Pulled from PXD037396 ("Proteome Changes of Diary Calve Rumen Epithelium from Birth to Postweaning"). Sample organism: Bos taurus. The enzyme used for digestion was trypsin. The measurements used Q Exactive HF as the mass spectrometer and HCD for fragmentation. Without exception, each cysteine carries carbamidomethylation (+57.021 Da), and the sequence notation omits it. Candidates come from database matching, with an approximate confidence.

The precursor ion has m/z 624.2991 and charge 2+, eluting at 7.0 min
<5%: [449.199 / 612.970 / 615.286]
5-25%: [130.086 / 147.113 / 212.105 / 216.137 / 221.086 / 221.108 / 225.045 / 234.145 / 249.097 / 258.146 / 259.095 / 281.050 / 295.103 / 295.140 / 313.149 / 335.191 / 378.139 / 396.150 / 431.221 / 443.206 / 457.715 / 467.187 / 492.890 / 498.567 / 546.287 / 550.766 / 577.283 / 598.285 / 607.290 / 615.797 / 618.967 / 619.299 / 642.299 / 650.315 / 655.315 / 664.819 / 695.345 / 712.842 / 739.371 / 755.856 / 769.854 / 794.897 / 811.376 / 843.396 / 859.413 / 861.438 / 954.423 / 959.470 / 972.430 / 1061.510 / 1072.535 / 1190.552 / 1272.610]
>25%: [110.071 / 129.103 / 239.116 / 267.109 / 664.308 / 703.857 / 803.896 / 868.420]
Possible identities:
1) FKEEHTAEEK, 0.99
Formula: C54H82N14O20
Bond coverage: 4 of 9
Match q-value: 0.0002
Measured neutral mass: 1246.584 Da
Stretches of unproven order: K2-H5, T6-A7
Assignments: 147.11 is y1+, 577.28 is y5+, 550.77 is y9++, 843.40 is b7+, 129.10 is y1-H2O+, 130.09 is y1-NH3+, 258.15 is y2-H2O+, 954.42 is b8-H2O+, 615.29 is precursor-H2O++, 378.14 is EEH-H2O internal, 396.15 is EEH internal, 110.07 is imm. H